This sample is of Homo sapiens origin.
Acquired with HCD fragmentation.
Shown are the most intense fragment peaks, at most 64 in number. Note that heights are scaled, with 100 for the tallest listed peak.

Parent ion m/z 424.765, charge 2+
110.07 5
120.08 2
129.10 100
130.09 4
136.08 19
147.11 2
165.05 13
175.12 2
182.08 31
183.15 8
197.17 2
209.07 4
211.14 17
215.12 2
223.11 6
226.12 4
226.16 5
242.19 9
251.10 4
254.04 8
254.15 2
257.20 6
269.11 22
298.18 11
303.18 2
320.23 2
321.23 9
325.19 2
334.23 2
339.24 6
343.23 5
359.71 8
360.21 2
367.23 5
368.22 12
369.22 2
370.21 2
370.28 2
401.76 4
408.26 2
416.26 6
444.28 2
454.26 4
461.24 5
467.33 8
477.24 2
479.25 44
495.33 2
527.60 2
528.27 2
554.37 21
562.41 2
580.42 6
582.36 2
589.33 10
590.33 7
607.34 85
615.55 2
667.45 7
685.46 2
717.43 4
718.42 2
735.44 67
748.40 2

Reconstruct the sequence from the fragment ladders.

Since the precursor at m/z 424.765 has charge 2+, its neutral mass is 847.515 Da.

y series, C-terminal residue first, counted from water plus a proton (19.018):
y1 182.08: +163.06 = Y
y2 269.11: +87.03 = S
y4 479.25: +210.14 = a gap that may be L/I + P (this step gives no order)
y5 607.34: +128.09 = K
y6 735.44: +128.10 = K
Last y -> MH+ (whole peptide): 113.08 = L/I

b ions, from the N-terminus, starting at a proton (1.007):
b2 242.19: +241.18 = a gap that may be K + L/I (this step gives no order)
b3 370.28: +128.09 = K
b4 467.33: +97.05 = P
b5 580.42: +113.09 = L/I
b6 667.45: +87.03 = S
The whole peptide (MH+ - H2O) lies 163.06 above the last b ion, matching Y

Peptide matched to the spectrum: IKKPLSY, computed mass 847.517 Da. The mass differences alone cannot distinguish L from I.

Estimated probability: 0.99
Peaks accounted for: imm. Y at 136.08, y1 at 182.08, internal PL-CO at 183.15, internal PL at 211.14, internal KP at 226.16, b2 at 242.19, y2-H2O at 251.10, internal KK at 257.20, y2 at 269.11, internal PLS at 298.18, b6(2+) at 334.23, internal KPL at 339.24, y6-NH3(2+) at 359.71, y6(2+) at 368.22, b3 at 370.28, y4-H2O at 461.24, b4 at 467.33, y4 at 479.25, b5-H2O at 562.41, b5 at 580.42, y5-H2O at 589.33, y5 at 607.34, b6 at 667.45, y6-H2O at 717.43, y6 at 735.44